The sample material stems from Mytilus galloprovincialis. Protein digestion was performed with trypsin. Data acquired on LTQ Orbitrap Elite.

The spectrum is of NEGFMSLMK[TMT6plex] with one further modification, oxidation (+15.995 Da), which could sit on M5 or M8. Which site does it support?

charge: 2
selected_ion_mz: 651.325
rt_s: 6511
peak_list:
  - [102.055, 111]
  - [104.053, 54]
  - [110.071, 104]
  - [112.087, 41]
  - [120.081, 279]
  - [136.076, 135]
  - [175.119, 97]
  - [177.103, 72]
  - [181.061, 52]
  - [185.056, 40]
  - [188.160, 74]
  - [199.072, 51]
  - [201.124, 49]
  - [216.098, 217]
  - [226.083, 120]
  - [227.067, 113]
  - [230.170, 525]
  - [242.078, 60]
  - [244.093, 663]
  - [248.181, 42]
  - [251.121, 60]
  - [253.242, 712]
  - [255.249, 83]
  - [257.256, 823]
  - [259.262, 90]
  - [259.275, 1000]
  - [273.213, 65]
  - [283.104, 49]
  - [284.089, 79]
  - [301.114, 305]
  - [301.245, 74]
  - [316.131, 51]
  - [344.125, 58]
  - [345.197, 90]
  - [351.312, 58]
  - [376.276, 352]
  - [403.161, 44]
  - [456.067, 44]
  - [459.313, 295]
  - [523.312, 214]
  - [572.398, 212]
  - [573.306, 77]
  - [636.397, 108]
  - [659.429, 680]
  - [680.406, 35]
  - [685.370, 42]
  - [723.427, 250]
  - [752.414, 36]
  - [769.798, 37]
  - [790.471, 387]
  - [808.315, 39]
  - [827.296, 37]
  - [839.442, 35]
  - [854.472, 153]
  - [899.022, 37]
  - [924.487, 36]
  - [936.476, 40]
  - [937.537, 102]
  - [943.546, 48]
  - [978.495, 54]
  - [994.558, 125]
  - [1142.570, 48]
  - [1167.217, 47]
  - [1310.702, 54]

Fits M8, not M5: y2 at 523.312, y3 at 636.397 and y4 at 723.427. The position is M8, as in NEGFMSLM[Oxidation]K[TMT6plex].

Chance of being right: 0.99
Fragment assignments:
Imm-E	102.055
Imm-M	104.053
Imm-F	120.081
a2	216.098
b2-18	226.083
b2-17	227.067
intact tag	230.170
b2	244.093
b3-18	283.104
b3-17	284.089
b3	301.114
y1	376.276
y2-64	459.313
y2	523.312
y3-64	572.398
y3	636.397
y4-64	659.429
y4	723.427
y5-64	790.471
y5	854.472
y6-64	937.537
y7-64	994.558